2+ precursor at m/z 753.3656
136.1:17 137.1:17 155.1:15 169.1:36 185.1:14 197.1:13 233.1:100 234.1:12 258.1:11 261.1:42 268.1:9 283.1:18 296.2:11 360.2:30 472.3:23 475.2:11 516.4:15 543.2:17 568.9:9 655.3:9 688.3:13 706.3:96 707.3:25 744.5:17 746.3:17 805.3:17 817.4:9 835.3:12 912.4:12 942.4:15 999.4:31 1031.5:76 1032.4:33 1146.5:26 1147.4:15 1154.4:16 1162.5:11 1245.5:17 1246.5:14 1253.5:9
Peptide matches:
1. M[Oxidation]IVDPVEPHGEMK[Label:13C(6)15N(2)], near certain, 99%
Mods: oxidation on M1 and a heavy SILAC label on K13; Calculated mass: 1504.7145 Da; Precursor neutral mass: 1504.717 Da; Residues whose order the peaks leave open: M1-I2, P5-V6, P8-H9, G10-M12
Matched peaks: 233.1 [a2+] | 706.3 [y6+] | 1031.5 [y9+] | 261.1 [b2+] | 1032.4 [y9+ 13C] | 360.2 [b3+] | 1146.5 [y10+] | 707.3 [y6+ 13C] | 472.3 [y4+] | 744.5 [precursor-H2O++] | 1245.5 [y11+] | 155.1 [y1+] | 516.4 [y9++] | 1147.4 [y10+ 13C] | 1246.5 [y11+ 13C] | 688.3 [y6-H2O+] | 835.3 [y7+] | 475.2 [b4+] | 268.1 [y2-H2O+] | 817.4 [y7-H2O+]

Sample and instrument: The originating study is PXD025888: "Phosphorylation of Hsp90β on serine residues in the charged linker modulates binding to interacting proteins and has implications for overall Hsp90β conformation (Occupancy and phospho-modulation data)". The specimen is from Homo sapiens. The experiment used Orbitrap Fusion as its mass spectrometer. Low-resolution MS/MS; allow 0.5 m/z on fragment masses.